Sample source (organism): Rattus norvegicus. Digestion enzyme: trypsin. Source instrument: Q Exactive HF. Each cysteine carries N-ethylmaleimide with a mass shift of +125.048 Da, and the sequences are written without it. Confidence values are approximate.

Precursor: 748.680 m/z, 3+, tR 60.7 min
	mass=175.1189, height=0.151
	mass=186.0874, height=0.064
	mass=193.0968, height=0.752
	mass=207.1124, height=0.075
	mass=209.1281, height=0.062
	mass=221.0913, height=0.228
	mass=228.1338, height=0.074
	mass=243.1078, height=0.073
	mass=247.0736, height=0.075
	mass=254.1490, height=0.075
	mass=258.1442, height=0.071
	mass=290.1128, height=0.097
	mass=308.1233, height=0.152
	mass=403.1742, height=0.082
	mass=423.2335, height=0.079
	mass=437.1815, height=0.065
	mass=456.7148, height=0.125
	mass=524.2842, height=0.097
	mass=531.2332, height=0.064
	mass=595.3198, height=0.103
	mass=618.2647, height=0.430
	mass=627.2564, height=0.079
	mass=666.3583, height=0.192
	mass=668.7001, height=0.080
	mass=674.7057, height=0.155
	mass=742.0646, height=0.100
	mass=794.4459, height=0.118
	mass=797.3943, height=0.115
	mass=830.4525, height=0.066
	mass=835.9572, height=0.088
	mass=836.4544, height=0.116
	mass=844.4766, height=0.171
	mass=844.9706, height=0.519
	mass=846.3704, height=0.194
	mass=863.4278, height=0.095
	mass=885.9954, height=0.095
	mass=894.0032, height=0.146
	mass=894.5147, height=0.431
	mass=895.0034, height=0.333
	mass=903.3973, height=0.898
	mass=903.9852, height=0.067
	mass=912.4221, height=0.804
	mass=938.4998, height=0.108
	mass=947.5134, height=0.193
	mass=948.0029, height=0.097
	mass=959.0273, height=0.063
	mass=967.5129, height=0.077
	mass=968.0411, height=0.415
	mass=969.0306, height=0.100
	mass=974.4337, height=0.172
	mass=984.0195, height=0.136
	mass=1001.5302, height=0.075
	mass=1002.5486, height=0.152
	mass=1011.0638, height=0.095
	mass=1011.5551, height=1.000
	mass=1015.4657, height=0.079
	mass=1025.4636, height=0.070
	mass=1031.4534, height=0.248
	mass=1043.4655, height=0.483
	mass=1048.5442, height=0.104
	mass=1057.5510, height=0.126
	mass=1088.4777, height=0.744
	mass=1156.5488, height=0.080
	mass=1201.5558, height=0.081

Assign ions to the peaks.
y1 +R	175.12
y2 +C	403.17
y3 +Q	531.23
y4 +S	618.26
y6 +VE	846.37
y7 +G	903.40
y8 +A	974.43
y9 +G	1031.45
y10 +G	1088.48
y11 +L	1201.56
b4	423.23
b5 +T	524.28
b6 +A	595.32
b7 +A	666.36
b8 +M	797.39
b9 +D	912.42
b9++	456.71
b10 +M	1043.47
b11 +L	1156.55
a10	1015.47
int GGA	186.09
int LGG	228.13
int GGAG	243.11
int MD	247.07

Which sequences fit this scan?
1) TAIHTAAMDMLGGAGVESQCR	almost certain

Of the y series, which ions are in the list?
y1, y2, y3, y4, y6, y7, y8, y9, y10 and y11.